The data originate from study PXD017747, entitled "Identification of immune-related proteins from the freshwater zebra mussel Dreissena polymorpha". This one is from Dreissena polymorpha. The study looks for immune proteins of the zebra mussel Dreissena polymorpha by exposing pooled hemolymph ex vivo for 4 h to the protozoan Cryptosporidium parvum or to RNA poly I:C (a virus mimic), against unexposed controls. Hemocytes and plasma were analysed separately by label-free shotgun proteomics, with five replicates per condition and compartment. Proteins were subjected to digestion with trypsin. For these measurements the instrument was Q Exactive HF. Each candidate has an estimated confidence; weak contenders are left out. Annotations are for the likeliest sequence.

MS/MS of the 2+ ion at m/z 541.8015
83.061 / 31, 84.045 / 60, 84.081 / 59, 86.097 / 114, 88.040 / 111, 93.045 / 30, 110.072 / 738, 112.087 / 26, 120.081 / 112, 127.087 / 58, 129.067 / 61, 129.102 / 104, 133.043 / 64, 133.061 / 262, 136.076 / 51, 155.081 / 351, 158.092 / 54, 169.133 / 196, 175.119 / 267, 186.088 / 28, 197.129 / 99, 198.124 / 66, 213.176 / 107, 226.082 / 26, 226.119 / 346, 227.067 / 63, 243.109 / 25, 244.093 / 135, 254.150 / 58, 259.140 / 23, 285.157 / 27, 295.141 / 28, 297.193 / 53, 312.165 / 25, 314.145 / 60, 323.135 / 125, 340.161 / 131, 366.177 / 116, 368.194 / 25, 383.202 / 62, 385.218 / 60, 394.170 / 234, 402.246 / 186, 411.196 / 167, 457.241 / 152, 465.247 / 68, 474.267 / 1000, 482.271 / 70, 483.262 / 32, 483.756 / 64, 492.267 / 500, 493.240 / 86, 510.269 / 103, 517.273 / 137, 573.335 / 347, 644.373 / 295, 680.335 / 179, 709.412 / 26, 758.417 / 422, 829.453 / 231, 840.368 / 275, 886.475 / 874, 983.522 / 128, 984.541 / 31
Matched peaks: 112.087 = imm(R-NH3), 127.087 = PG-CO internal, 129.067 = GA internal, 155.081 = PG internal, 158.092 = y1-NH3, 169.133 = a2, 175.119 = y1, 186.088 = AN internal, 197.129 = b2, 226.119 = PGA internal, 243.109 = GAN internal, 254.150 = b3, 259.140 = y2-NH3, 285.157 = NAV internal, 314.145 = GANA internal, 340.161 = PGAN internal, 411.196 = PGANA internal, 457.241 = y4-NH3, 474.267 = y4, 482.271 = a6, 483.262 = y10-H2O 2+, 483.756 = y10-NH3 2+, 492.267 = y10 2+, 493.240 = b6-NH3, 510.269 = b6, 573.335 = y5, 644.373 = y6, 758.417 = y7, 829.453 = y8, 886.475 = y9, 983.522 = y10
Putative peptide: VPGANAVPTTR (confidence 99%)
Modified residues: none
Monoisotopic mass: 1081.5880 Da
Error: +0.4 ppm
Intensity explained: 63%
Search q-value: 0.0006
From protein: Uncharacterized protein (DPMN_108715, A0A9D4K9F4)
Taxon: Dreissena polymorpha
Stretches of unproven order: P8-T10